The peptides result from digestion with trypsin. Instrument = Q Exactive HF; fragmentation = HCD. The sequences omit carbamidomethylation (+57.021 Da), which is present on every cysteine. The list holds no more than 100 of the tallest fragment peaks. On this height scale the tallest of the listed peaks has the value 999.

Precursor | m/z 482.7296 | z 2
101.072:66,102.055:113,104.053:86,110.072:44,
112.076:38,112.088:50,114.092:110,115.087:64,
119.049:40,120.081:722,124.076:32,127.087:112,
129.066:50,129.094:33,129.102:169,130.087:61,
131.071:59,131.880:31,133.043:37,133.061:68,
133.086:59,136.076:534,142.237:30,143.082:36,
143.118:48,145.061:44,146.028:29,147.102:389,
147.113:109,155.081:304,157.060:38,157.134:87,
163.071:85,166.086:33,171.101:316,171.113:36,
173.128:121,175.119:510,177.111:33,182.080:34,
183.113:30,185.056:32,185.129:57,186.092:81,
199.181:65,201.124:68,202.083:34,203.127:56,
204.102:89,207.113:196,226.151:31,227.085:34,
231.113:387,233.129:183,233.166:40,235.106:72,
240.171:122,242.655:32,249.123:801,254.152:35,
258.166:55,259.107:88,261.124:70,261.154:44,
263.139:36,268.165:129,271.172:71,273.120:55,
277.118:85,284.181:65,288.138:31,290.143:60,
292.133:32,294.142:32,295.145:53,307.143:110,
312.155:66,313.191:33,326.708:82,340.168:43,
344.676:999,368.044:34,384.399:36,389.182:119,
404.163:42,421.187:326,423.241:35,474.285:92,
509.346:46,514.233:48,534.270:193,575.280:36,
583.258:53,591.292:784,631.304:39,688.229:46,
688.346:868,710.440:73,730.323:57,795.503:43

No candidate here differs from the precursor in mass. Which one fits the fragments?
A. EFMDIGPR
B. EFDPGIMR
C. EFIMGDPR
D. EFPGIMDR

EFPGIMDR, labeled D. b and y ions that find a matching peak: 4 for A, 4 for B, 5 for C and 8 for D.

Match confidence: confident, 99%
Assignments:
344.676  y6++
688.346  y6
249.123  a2
591.292  y5
120.081  imm(F)
175.119  y1
421.187  y3
155.081  internal PG
534.270  y4
268.165  internal PGI
102.055  a1
127.087  internal PG-CO
259.107  b2-H2O
104.053  imm(M)
277.118  b2
290.143  y2
273.120  y2-NH3
112.088  imm(R-NH3)
514.233  internal PGIMD
143.118  internal GI-CO
404.163  y3-NH3
171.113  internal GI